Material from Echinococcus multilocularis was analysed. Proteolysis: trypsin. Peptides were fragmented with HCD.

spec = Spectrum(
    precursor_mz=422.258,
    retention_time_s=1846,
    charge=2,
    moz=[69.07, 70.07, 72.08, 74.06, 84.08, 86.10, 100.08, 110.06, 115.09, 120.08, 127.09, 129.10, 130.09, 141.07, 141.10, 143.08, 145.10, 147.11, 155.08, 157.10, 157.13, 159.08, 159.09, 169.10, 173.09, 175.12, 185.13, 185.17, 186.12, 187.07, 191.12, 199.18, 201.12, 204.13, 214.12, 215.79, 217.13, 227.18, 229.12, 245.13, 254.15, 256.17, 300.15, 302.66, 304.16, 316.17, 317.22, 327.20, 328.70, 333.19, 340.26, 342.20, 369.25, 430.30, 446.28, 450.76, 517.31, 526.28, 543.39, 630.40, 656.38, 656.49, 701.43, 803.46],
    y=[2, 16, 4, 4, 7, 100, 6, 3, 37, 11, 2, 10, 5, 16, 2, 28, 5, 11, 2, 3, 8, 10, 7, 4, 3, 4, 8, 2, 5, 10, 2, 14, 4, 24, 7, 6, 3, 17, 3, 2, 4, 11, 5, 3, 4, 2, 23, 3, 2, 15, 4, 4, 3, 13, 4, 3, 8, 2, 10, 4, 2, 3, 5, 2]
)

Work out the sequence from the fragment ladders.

The precursor m/z of 422.258 at charge 2+ translates to a neutral mass of 842.501 Da.

y series read C-terminus first; origin at water plus a proton (19.018):
y1 147.11: +128.09 = K
y2 333.19: +186.08 = W
y3 446.28: +113.09 = L/I
y4 517.31: +71.03 = A
y5 630.40: +113.09 = L/I
y6 701.43: +71.03 = A
The last y ion falls 142.08 short of MH+, which corresponds to maybe A + A

b series | from N-terminus | start H+ (1.007):
b2 143.08: +142.07 = maybe A + A
b3 214.12: +71.04 = A
b4 327.20: +113.08 = L/I

Together the steps give <gap 142.07>ALALWK, with each open stretch written as its mass. Any L could be I.

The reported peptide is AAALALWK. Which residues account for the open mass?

AA weighs 142.074, for the gap of 142.07.
Calculated mass 842.501 Da; observed 842.501 Da.

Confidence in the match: firm, 99%
Peaks accounted for:
147.11 y1
333.19 y2
446.28 y3
517.31 y4
630.40 y5
701.43 y6
143.08 b2
214.12 b3
327.20 b4
129.10 y1-H2O
130.09 y1-NH3
316.17 y2-NH3
115.09 a2
186.12 a3
157.13 internal AL-CO
185.13 internal AL
256.17 internal AAL
369.25 internal ALAL
84.08 K-NH3 immonium
86.10 L/I immonium
159.09 W immonium
Looks chimeric with: ADILILGK/2 at m/z 421.77, with b2 187.07, y2 204.13, b3 300.15, y3 317.22, y4 430.30, y5 543.39